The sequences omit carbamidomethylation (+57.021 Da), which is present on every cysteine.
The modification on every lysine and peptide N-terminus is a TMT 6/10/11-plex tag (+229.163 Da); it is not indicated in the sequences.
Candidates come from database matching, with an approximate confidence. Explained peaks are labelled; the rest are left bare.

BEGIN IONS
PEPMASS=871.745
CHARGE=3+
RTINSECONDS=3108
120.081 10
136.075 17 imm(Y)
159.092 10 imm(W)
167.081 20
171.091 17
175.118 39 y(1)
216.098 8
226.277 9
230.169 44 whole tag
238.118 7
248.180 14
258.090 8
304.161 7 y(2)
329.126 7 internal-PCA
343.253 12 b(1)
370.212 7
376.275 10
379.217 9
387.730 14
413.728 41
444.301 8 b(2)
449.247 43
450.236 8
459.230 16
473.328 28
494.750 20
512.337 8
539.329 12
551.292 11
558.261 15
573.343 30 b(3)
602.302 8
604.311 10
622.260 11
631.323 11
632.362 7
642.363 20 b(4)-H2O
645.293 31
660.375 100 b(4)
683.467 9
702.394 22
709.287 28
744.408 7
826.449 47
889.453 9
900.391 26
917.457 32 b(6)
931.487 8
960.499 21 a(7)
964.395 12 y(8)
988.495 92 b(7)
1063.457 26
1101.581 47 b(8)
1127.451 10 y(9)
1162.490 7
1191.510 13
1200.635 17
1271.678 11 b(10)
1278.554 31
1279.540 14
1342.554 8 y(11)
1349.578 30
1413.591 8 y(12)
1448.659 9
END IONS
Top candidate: LTESPCALVASQYGWS(+27.99)GNMER (prob. 80%)

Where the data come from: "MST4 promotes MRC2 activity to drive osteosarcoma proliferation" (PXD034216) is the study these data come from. The sample originates from Homo sapiens. Digestion: trypsin. Instrument = Orbitrap Fusion; fragmentation = HCD.